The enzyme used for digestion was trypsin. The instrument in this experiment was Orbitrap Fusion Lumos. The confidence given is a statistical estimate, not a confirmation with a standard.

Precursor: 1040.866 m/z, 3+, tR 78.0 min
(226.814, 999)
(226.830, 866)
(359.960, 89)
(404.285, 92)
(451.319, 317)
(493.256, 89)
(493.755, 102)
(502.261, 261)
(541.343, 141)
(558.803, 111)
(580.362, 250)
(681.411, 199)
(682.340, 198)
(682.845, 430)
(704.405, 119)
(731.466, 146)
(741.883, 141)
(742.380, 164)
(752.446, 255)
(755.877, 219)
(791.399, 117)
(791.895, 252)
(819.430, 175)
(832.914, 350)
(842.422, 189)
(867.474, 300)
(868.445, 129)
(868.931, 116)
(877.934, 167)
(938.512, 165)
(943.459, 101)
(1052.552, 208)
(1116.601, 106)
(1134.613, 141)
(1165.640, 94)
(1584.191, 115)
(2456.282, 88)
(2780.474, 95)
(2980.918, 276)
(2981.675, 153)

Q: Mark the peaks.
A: y1 = 451.319; y2 = 580.362; y3 = 681.411; y4 = 752.446; y5 = 867.474; y6 = 938.512; y7 = 1052.552; y8 = 1165.640; b1 = 404.285; b2 = 541.343; b3 = 704.405; b4 = 819.430; b7 = 1134.613; b10++ = 682.340; b11++ = 755.877; b12++ = 791.399; b6-H2O++ = 502.261; b7-H2O = 1116.601; b7-H2O++ = 558.803; b13-H2O++ = 832.914; b14-NH3++ = 868.931

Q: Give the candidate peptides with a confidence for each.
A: [TMTpro]-VHYDTTLN[Deamidated]GGFATAMALNADATEK[TMTpro] - 0.90

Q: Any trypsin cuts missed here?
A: It has none.

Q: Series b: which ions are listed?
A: b1, b2, b3, b4, b7, b10, b11 and b12.

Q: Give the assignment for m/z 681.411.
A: m/z: 681.411 | Ion: y3 | Description: the last 3 residues (TEK), charge 1+